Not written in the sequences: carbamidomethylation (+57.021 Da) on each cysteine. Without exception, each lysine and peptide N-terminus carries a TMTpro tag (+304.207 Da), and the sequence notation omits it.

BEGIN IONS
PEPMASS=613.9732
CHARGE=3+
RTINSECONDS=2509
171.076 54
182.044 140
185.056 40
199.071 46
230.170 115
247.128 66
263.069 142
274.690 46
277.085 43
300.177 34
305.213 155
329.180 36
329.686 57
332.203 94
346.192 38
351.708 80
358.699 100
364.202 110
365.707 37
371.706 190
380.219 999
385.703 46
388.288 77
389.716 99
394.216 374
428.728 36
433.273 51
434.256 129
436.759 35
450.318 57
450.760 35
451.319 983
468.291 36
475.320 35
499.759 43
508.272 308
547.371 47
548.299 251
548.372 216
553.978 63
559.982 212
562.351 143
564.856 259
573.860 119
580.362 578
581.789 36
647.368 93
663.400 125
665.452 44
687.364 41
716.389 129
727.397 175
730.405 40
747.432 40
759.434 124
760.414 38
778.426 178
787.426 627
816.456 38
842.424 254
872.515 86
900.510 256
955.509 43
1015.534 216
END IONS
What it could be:
1) ENVS[+79.9663]ALDM[+15.9949]EK, probability 0.99
Mods: phosphorylation on S4 and oxidation on M8; Elemental formula: C62[13C]14H129N14[15N]4O29PS; Theoretical neutral mass: 1838.8982 Da; Precursor error: -0.2 ppm; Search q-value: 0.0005; Species: Homo sapiens; Precursor neutral mass: 1838.898 Da; Stretches of unproven order: S4-A5
Labelled peaks:
internal-DM[+15.9949]: 263.069
internal-M[+15.9949]E: 277.085
cleaved tag: 305.213
y3-CH4SO^2+: 332.203
y3^2+: 364.202
b1: 434.256
y1: 451.319
b2: 548.299
y2-H2O: 562.351
y2: 580.362
b3: 647.368
y3-CH4SO: 663.400
b4-H3PO4: 716.389
y3: 727.397
y4-CH4SO: 778.426
b5-H3PO4: 787.426
y4: 842.424
b6-H3PO4: 900.510
y5: 955.509
b7-H3PO4: 1015.534

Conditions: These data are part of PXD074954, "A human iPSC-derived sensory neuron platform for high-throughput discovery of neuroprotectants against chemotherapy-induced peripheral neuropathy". Source species: Homo sapiens. SDS lysis, reduction/alkylation, methanol/chloroform precipitation, Lys-C/trypsin digestion, Fe-NTA phosphopeptide enrichment, TMTpro 18plex labelling, high-pH reversed-phase fractionation into 24 fractions, LC-MS/MS on Orbitrap Ascend. The proteins were cleaved with trypsin. Acquired on Orbitrap Ascend with HCD.